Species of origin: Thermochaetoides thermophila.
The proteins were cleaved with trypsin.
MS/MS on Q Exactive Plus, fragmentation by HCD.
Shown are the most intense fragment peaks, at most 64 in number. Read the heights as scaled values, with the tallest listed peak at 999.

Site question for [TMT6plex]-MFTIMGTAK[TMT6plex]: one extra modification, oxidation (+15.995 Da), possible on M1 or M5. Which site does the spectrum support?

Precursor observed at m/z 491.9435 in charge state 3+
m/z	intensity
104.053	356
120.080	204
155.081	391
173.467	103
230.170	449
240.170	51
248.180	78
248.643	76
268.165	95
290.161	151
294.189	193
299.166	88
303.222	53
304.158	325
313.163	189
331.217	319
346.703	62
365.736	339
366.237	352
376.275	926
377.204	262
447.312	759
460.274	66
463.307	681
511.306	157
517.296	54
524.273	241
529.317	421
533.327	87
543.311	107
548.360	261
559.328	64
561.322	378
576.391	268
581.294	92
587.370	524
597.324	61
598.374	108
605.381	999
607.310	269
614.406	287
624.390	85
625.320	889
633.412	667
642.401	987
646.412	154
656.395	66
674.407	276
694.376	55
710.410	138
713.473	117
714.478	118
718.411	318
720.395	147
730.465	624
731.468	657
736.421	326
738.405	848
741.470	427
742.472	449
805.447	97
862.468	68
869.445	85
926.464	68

So it is M1: [TMT6plex]-M[Oxidation]FTIMGTAK[TMT6plex]. When tested against b3+ at 625.320, y5+ at 736.421 and b4+ at 738.405, the placement at M1 holds and the placement at M5 does not.

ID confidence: 99%
Identified fragments:
- 104.053: Imm-M
- 120.080: Imm-F
- 230.170: tag ion
- 294.189: y4-H2O++
- 376.275: y1+
- 377.204: b1+
- 447.312: y2+
- 460.274: b2-CH4SO+
- 524.273: b2+
- 548.360: y3+
- 561.322: b3-CH4SO+
- 587.370: y4-H2O+
- 597.324: a3+
- 605.381: y4+
- 607.310: b3-H2O+
- 625.320: b3+
- 674.407: b4-CH4SO+
- 710.410: a4+
- 718.411: y5-H2O+
- 720.395: b4-H2O+
- 736.421: y5+
- 738.405: b4+
- 805.447: b5-CH4SO+
- 862.468: b6-CH4SO+
- 869.445: b5+
- 926.464: b6+